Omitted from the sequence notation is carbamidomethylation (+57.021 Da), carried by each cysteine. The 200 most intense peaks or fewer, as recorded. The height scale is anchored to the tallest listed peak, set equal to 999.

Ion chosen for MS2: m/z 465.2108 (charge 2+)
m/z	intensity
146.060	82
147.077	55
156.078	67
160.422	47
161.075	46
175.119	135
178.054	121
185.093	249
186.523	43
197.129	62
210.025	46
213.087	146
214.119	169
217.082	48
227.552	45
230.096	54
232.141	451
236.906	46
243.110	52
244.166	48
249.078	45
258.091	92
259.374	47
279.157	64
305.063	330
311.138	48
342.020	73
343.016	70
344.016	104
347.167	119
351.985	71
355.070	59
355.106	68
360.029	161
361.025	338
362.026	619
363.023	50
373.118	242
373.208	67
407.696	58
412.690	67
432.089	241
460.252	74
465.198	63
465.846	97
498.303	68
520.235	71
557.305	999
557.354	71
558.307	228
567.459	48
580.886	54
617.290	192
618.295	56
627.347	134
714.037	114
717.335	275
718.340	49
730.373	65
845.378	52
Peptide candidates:
1. DPCPIDGR [0.99]
Modified residues: only the fixed ones
Molecular formula: C37H60N12O14S
Calculated monoisotopic mass: 928.4073 Da
Intensity explained: 41%
Protein's organism: Mus musculus
Interpreted peaks: 175.119 y1, 185.093 a2, 213.087 b2, 232.141 y2, 279.157 y5++, 347.167 y3, 355.106 b3-H2O, 373.118 b3, 407.696 y7++, 460.252 y4, 557.305 y5, 558.307 y5 13C, 717.335 y6, 718.340 y6 13C

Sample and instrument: The biological source of the sample is Mus musculus. Protein cleavage by trypsin. The spectra come from Q Exactive HF, and fragmentation was by HCD.